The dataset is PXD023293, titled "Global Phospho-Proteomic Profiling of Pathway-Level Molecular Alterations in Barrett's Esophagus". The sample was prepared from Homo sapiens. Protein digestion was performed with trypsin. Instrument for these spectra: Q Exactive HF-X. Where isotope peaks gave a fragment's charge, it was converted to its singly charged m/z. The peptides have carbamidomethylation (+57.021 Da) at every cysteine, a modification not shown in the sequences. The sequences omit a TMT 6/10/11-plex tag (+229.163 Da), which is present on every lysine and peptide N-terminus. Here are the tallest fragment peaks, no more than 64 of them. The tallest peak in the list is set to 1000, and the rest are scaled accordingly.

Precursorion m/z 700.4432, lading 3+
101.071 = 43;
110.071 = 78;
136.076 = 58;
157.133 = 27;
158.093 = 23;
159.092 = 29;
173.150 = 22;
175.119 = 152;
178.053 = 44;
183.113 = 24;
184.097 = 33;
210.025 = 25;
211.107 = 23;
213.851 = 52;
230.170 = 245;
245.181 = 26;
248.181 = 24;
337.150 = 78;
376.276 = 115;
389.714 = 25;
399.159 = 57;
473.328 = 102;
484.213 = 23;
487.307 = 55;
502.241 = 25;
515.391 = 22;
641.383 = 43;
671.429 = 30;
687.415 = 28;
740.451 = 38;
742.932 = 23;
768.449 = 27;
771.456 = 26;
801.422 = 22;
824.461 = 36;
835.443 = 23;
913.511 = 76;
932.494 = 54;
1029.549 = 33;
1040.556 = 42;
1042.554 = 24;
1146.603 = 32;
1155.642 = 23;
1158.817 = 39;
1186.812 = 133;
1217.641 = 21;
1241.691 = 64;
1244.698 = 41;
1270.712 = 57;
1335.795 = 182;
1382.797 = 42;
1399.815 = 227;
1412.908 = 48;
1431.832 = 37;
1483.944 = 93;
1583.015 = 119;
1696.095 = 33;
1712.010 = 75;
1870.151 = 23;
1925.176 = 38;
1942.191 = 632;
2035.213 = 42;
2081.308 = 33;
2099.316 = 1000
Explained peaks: 2099.316 is prec, 230.170 is tag ion, 175.119 is y1, 1186.812 is b4, 1583.015 is b8, 1483.944 is b7, 913.511 is y8, 1412.908 is b6, 101.071 is imm Q, 1158.817 is a4, 1696.095 is b9, 687.415 is y6, 1042.554 is y9, 158.093 is y1-NH3, 1155.642 is y10
Shortlist:
  KKIEPEAVLQTR, near certain, 99%
Formula: C86[13C]12H170N21[15N]3O25
Mass error: -0.2 ppm
Matched intensity: 42%
Backbone bonds with an ion: 8 of 11
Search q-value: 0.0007
Source protein: Band 4.1-like protein 1 (EPB41L1, Q9H4G0)
Taxon: Homo sapiens
Precursor neutral mass: 2098.308 Da
Order not fixed by the main ion series: K1-K2, P5-E6, Q10-T11